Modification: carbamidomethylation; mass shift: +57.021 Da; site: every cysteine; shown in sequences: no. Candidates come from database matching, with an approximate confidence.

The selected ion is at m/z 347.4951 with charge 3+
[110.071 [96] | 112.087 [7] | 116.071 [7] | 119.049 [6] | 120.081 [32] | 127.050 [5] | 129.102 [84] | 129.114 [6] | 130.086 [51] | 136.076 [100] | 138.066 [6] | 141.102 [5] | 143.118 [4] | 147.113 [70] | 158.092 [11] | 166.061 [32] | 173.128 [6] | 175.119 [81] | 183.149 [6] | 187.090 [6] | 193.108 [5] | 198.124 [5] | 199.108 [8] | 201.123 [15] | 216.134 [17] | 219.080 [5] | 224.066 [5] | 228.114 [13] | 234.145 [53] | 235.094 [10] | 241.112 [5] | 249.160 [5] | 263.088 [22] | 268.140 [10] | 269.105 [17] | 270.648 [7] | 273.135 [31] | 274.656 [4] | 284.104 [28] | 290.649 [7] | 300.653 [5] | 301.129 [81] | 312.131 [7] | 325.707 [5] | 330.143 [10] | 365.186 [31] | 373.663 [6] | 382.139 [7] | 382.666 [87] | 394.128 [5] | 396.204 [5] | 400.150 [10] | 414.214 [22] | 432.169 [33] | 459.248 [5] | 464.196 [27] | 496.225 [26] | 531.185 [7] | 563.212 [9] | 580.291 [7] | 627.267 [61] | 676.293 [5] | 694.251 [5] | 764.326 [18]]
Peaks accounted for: 110.071: Imm-H, 129.102: y1-H2O, 130.086: y1-NH3, 136.076: Imm-Y, 147.113: y1, 216.134: y2-H2O, 219.080: int(MS), 234.145: y2, 235.094: int(MM-CO), 241.112: int(HM-CO), 249.160: a2, 263.088: int(MM), 269.105: int(HM), 273.135: b4²⁺, 301.129: int(YH), 365.186: y3, 373.663: y6-H2O²⁺, 382.666: y6²⁺, 394.128: int(MMM), 396.204: b3-H2O, 400.150: int(HMM), 414.214: b3, 432.169: int(YHM), 464.196: y7²⁺, 496.225: y4, 531.185: int(HMMM), 563.212: int(YHMM), 627.267: y5, 676.293: b5, 764.326: y6
Peptide call: LYHMMMSK
Conf.: 99%
Modifications: none
Chemical formula: C45H73N11O11S3
Calculated monoisotopic mass: 1039.4653 Da
Error: -1.8 ppm
Source protein: Phosphatidylinositol 3,4,5-trisphosphate-dependent Rac exchanger 1 protein (Prex1, Q69ZK0)
Species: Mus musculus
Order taken from the database: none

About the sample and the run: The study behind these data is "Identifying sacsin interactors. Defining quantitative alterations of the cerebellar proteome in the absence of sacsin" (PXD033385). Organisms in this study: Homo sapiens and Mus musculus. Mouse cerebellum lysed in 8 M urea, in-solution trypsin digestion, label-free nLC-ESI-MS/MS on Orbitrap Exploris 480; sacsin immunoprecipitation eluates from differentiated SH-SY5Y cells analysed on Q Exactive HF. Conditions of this sample: strain: C57BL/6; material: cerebellum; genotype: wild type; extract: whole tissue lysate (8 M urea); method: Orbitrap Exploris 480. Digestion enzyme: trypsin. Ions fragmented via HCD.